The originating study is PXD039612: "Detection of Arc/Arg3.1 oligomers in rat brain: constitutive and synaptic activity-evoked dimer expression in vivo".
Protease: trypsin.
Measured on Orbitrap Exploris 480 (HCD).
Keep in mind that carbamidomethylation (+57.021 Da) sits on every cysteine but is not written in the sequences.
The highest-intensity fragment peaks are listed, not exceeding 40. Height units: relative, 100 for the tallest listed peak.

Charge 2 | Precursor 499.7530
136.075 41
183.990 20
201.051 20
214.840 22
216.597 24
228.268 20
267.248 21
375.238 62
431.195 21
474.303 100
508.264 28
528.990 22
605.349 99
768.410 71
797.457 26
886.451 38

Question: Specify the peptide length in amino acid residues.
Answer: 8 residues long.

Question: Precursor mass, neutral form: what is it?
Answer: 997.491 Da, obtained as 2 × (m/z − 1.00728).

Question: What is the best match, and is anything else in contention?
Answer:
  ETYMVVTR: secure

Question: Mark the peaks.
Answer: 375.24 is y3 +VTR; 474.30 is y4 +V; 605.35 is y5 +M; 768.41 is y6 +Y; 136.08 is immonium Y